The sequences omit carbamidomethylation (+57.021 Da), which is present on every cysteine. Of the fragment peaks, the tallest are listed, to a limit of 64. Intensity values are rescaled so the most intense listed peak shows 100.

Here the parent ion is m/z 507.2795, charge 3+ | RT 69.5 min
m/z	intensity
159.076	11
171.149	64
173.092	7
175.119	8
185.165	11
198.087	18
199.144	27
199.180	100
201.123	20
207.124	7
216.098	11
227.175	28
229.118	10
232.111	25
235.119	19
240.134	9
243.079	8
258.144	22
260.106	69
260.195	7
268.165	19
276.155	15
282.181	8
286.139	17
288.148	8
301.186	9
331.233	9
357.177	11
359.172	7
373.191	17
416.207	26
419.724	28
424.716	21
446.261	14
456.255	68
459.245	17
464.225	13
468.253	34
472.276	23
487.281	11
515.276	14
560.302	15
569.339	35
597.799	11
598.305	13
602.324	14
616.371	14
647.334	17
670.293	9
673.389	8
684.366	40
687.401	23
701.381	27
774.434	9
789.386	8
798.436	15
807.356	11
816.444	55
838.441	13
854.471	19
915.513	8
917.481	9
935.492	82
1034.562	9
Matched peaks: 199.180 (a2) | 227.175 (b2) | 258.144 (y2-H2O) | 276.155 (y2) | 359.172 (internal VCV) | 373.191 (internal IVC) | 419.724 (y8^2+) | 459.245 (y9-H2O^2+) | 464.225 (internal PHGAT) | 468.253 (y9^2+) | 472.276 (y4) | 597.799 (y11^2+) | 598.305 (y11^2+ isotope) | 647.334 (y12^2+) | 701.381 (y7) | 838.441 (y8) | 917.481 (y9-H2O) | 935.492 (y9) | 1034.562 (y10)
Best match: IIVCVPHGATPVEK, 99%
Modifications: only the fixed ones | Explained intensity: 36% | Backbone bonds with an ion: 8 of 13 | Measured neutral mass: 1518.817 Da | Order not fixed by the main ion series: G8-T10, P11-V12, E13-K14
Probable co-eluting peptide: VVEAGIDALK/2 at m/z 507.79, with 199.144 (b2) | 260.195 (y2) | 331.233 (y3) | 446.261 (y4) | 687.401 (y7) | 816.444 (y8) | 915.513 (y9)

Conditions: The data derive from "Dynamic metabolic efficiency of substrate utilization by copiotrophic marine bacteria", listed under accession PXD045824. Species in the dataset: Alteromonas macleodii and Ruegeria pomeroyi DSS-3. The sample: strain: DSS-3; material: cells; medium: acetate. Enzyme used for proteolysis: trypsin. The experiment used Orbitrap Fusion as its mass spectrometer.